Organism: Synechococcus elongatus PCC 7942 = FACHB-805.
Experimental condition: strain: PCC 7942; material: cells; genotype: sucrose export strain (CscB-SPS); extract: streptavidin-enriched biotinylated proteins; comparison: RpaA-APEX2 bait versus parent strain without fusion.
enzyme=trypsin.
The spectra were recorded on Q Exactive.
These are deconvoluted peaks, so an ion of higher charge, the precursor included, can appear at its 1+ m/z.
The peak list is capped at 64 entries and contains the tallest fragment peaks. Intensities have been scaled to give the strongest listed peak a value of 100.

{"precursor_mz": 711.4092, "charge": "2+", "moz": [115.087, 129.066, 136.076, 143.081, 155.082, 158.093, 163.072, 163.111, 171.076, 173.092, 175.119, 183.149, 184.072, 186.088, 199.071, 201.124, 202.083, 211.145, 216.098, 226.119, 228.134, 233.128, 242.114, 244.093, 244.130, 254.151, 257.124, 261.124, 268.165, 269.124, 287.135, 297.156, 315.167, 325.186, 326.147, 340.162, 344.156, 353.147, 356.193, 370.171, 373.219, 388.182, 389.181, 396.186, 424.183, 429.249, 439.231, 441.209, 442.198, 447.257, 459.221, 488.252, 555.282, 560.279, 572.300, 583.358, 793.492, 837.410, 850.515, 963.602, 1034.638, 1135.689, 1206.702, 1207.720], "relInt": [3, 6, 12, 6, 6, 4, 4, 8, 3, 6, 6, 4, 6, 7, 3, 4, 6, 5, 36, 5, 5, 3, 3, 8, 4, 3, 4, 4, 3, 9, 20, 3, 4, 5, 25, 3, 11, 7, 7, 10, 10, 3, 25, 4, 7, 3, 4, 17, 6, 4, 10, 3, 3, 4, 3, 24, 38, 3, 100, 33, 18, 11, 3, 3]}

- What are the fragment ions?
  175.119 → y1 +R
373.219 → y3 +PT
583.358 → y5 +PL
793.492 → y7 +PI
850.515 → y8 +G
963.602 → y9 +I
1034.638 → y10 +A
1135.689 → y11 +T
216.098 → b2 +TN
287.135 → b3 +A
388.182 → b4 +T
459.221 → b5 +A
572.300 → b6 +I
158.093 → y1-NH3
356.193 → y3-NH3
199.071 → b2-NH3
269.124 → b3-H2O
370.171 → b4-H2O
441.209 → b5-H2O
442.198 → b5-NH3
555.282 → b6-NH3
155.082 → internal-GP
173.092 → internal-AT
183.149 → internal-PI-CO
186.088 → internal-NA
211.145 → internal-PI
226.119 → internal-ATA-H2O
244.130 → internal-ATA
268.165 → internal-IGP

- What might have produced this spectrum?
  TNATAIGPIPLPTR
Posterior probability: 99%

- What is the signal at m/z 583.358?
  The peak at m/z 583.358 belongs to y5, i.e. the last 5 residues (PLPTR), charge 1+.

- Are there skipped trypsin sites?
  None present.

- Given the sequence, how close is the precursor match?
  0.0 ppm, based on a calculated m/z of 711.4092.